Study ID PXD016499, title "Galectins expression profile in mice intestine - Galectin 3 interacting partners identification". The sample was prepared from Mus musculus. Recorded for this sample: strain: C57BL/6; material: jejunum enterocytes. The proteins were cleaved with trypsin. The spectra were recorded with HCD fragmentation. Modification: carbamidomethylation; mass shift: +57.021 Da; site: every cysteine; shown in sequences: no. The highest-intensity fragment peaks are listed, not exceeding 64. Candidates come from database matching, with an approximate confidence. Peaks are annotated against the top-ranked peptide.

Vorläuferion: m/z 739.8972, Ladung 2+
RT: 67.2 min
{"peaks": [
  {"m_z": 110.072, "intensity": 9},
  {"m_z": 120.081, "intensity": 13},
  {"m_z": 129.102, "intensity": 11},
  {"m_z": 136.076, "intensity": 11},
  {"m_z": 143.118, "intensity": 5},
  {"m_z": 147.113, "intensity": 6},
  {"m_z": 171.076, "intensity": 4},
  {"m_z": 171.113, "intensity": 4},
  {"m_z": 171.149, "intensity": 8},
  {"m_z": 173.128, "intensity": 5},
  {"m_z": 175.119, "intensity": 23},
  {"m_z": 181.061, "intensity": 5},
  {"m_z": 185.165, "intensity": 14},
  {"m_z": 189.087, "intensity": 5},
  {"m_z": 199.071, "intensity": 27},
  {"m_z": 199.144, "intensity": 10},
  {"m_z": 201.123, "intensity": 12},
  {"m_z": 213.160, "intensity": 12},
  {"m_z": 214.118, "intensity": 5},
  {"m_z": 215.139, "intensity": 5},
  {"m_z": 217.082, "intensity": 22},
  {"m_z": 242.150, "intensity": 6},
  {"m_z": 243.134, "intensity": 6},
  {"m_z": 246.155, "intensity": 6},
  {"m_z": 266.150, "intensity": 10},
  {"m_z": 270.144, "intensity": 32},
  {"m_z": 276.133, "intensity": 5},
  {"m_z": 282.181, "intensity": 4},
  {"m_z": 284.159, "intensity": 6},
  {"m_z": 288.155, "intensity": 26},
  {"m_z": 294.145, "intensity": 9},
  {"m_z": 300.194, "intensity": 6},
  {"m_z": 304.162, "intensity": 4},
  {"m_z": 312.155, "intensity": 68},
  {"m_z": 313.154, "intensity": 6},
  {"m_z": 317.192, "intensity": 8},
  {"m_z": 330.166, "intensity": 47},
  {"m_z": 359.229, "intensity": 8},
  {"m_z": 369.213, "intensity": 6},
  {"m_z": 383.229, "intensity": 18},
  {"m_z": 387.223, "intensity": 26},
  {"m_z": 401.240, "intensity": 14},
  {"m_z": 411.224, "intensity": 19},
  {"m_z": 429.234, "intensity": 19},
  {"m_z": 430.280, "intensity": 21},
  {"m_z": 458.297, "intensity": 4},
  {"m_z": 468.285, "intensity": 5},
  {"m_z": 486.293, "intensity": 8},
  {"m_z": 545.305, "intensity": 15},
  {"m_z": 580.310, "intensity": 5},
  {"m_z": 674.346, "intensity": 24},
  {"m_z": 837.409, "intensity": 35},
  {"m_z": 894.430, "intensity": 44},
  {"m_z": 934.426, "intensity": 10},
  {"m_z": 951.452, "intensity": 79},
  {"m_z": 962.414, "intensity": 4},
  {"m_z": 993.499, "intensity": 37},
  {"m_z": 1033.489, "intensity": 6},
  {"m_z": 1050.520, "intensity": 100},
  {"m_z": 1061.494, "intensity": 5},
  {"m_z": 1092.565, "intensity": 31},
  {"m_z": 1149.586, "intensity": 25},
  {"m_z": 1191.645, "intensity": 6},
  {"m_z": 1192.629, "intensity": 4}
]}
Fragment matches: 136.076 -> immonium Y, 175.119 -> y1, 270.144 -> b3-18, 282.181 -> SLV-18 internal, 288.155 -> b3, 300.194 -> SLV internal, 304.162 -> y2, 359.229 -> a4, 369.213 -> b4-18, 387.223 -> b4, 458.297 -> a5, 468.285 -> b5-18, 486.293 -> b5, 580.310 -> y4, 837.409 -> y6, 894.430 -> y7, 993.499 -> y8, 1092.565 -> y9, 1191.645 -> y10
Putative IDs:
#1 SSLVVVGQEYLER (firm, 98%)
Elemental formula: C65H107N17O22; Calculated mass: 1477.7777 Da; Precursor error: +1.5 ppm; Matched intensity: 31%; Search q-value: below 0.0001; Protein: Malonate--CoA ligase ACSF3, mitochondrial (Acsf3, Q3URE1); Protein positions: 143-155; Precursor neutral mass: 1477.780 Da